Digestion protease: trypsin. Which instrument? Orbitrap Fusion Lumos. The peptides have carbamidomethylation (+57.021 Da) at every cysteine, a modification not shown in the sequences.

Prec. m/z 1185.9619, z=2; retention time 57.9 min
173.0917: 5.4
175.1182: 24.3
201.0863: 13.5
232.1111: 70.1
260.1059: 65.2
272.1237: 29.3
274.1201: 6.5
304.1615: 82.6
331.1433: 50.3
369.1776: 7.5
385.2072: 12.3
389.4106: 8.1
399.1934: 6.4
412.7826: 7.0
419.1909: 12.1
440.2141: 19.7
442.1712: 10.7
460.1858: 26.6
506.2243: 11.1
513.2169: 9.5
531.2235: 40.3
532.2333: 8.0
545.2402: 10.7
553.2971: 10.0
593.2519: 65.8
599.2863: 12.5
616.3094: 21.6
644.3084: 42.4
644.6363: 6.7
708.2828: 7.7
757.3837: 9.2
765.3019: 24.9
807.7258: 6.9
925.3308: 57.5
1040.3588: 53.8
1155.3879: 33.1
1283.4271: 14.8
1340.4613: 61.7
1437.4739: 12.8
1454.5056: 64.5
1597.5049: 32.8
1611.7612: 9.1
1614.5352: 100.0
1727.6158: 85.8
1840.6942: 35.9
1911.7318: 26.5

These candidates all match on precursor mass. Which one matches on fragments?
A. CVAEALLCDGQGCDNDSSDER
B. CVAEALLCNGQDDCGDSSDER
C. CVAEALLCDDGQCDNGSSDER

Pick B, CVAEALLCNGQDDCGDSSDER. b and y ion matches: 17 for A, 23 for B and 16 for C.

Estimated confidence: 99%
Peak identities: 1614.5352 [y14], 1727.6158 [y15], 304.1615 [y2], 232.1111 [a2], 593.2519 [y5], 260.1059 [b2], 1454.5056 [y13], 1340.4613 [y12], 925.3308 [y8], 1040.3588 [y9], 331.1433 [b3], 644.3084 [b6], 531.2235 [b5], 1840.6942 [y16], 1155.3879 [y10], 1597.5049 [y14-NH3], 272.1237 [int. AEA], 460.1858 [b4], 1911.7318 [y17], 765.3019 [y7], 175.1182 [y1], 616.3094 [a6], 1283.4271 [y11], 201.0863 [int. AE], 1437.4739 [y13-NH3], 385.2072 [int. AEAL], 419.1909 [y3], 506.2243 [y4], 442.1712 [b4-H2O], 513.2169 [b5-H2O], 757.3837 [b7], 708.2828 [y6], 274.1201 [int. LC], 173.0917 [int. AE-CO]